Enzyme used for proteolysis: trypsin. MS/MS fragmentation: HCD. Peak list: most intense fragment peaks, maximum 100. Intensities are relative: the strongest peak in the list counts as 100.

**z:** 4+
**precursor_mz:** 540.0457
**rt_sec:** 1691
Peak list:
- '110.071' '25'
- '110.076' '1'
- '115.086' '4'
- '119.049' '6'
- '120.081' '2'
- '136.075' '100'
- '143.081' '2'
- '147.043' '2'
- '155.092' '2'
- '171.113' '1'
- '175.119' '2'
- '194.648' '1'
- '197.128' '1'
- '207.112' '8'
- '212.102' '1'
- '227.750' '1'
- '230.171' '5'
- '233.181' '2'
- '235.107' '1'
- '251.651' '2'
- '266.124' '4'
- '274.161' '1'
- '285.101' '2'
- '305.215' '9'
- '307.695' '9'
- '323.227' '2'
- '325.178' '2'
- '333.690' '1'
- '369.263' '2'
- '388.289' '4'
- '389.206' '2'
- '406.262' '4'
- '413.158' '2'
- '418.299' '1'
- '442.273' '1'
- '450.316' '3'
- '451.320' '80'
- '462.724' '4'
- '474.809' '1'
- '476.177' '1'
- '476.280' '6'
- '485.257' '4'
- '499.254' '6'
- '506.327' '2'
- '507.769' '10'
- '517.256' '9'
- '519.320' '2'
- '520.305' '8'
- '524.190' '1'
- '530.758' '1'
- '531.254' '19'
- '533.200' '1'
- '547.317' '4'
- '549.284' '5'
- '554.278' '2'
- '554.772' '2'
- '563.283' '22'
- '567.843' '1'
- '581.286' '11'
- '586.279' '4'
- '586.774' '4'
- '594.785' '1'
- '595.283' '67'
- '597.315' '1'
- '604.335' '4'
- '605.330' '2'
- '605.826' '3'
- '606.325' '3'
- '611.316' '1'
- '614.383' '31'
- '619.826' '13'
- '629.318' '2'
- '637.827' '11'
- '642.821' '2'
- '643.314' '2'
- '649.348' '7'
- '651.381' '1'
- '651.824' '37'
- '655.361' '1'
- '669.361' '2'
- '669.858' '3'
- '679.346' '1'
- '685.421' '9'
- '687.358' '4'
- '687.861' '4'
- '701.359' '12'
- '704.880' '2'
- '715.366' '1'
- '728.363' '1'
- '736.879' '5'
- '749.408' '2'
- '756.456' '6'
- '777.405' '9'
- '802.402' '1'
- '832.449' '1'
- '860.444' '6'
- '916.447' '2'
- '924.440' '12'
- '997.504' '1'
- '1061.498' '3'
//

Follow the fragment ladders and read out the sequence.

Since the precursor at m/z 540.0457 has charge 4+, its neutral mass is 2156.154 Da.

From a start of water plus a proton (19.018), the y ions read from the C-terminal end:
y1 451.320: +432.302 = K(+304.21)
y2 614.383: +163.063 = Y
y3 685.421: +71.038 = A
y4 756.456: +71.035 = A
From: last y ion; to: whole peptide (MH+); difference: 1400.70 = a stretch of undetermined residues

b ions in order from the N-terminus, measured from a proton (1.007):
b1 406.262: +405.255 = T with the terminal +304.21
b2 520.305: +114.043 = N
b3 649.348: +129.043 = E
b4 777.405: +128.057 = Q
b5 924.440: +147.035 = M(+15.99)
b6 1061.498: +137.058 = H

Between the cleavages of b 1061.498 and y 756.456, by the precursor mass: 340.21 = a stretch of undetermined residues

Result: [TMTpro]-TNEQM[Oxidation]H[340.21 Da]AAYK[TMTpro], incomplete where a mass is shown.

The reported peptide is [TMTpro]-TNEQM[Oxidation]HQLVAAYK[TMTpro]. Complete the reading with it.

340.21: QLV, 340.211 by calculation
Its calculated mass is 2156.155 Da, and the precursor gives 2156.154.

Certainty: very strong, 99%
Matched peaks: 136.075 [Y immonium]; 451.320 [y1]; 595.283 [b7++]; 651.824 [b8++]; 614.383 [y2]; 110.071 [H immonium]; 531.254 [b6++]; 701.359 [b9++]; 924.440 [b5]; 777.405 [b4]; 685.421 [y3]; 305.215 [cleaved tag]; 307.695 [y2++]; 207.112 [int AY-CO]; 520.305 [b2]; 649.348 [b3]; 756.456 [y4]; 860.444 [b5-CH4SO]; 736.879 [b10++]; 115.086 [int AA-CO]; 586.774 [b7-NH3++]; 406.262 [b1]; 586.279 [b7-H2O++]; 266.124 [int HQ]; 1061.498 [b6]; 643.314 [b8-NH3++]; 143.081 [int AA]; 749.408 [a4]; 642.821 [b8-H2O++]; 413.158 [int QM[Oxidation]H]; 285.101 [int M[Oxidation]H]; 997.504 [b6-CH4SO]; 235.107 [int AY]; 728.363 [b10-NH3++]; 171.113 [int VA]